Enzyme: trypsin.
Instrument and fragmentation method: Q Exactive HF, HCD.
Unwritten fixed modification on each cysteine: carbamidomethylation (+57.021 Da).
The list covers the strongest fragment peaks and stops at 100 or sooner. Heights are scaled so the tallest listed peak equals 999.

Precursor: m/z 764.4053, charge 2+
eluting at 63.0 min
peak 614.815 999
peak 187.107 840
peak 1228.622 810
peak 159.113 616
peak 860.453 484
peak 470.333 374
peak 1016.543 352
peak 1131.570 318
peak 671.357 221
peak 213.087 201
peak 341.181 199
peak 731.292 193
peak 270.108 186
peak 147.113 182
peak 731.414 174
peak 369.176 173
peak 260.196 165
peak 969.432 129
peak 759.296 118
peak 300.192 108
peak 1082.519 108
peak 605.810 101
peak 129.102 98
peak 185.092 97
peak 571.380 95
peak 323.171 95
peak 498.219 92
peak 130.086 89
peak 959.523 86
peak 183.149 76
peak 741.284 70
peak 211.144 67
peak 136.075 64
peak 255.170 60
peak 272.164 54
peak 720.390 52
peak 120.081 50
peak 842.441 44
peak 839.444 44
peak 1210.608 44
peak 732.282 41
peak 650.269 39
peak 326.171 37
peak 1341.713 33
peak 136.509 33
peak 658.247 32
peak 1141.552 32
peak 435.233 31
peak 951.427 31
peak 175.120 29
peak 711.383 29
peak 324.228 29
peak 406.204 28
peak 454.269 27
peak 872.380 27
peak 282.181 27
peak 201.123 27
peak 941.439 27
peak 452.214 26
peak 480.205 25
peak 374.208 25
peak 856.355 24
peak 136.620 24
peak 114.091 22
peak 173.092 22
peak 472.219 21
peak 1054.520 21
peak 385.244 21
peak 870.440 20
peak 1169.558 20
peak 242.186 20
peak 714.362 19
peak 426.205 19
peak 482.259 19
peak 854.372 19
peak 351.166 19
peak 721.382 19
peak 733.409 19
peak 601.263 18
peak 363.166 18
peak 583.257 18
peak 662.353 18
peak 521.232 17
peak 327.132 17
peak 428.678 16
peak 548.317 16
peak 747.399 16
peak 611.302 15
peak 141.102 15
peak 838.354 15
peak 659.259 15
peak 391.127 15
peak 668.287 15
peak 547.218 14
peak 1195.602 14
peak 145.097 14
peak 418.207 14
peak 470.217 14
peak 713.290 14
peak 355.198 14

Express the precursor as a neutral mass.
1526.796 Da, where the mass equals 2 times (m/z − 1.00728).

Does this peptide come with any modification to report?
No reportable modification.

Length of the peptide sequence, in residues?
It has 14 residues.

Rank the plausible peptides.
#1 SVLPDGVECTPIIK (confidence 0.99)

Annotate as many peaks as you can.
* 129.102 = y1-H2O
* 130.086 = y1-NH3
* 147.113 = y1
* 159.113 = a2
* 183.149 = LP-CO internal
* 185.092 = PD-CO internal
* 187.107 = b2
* 211.144 = LP internal
* 213.087 = PD internal
* 242.186 = y2-H2O
* 260.196 = y2
* 270.108 = PDG internal
* 282.181 = b3-H2O
* 300.192 = b3
* 324.228 = PII internal
* 326.171 = LPD internal
* 369.176 = PDGV internal
* 391.127 = ECT internal
* 470.333 = y4
* 472.219 = CTPI internal
* 498.219 = PDGVE internal
* 571.380 = y5
* 605.810 = y11-H2O(2+)
* 614.815 = y11(2+)
* 658.247 = PDGVEC internal
* 662.353 = y12-H2O(2+)
* 671.357 = y12(2+)
* 731.414 = y6
* 842.441 = y7-H2O
* 860.453 = y7
* 959.523 = y8
* 1016.543 = y9
* 1131.570 = y10
* 1210.608 = y11-H2O
* 1228.622 = y11
* 1341.713 = y12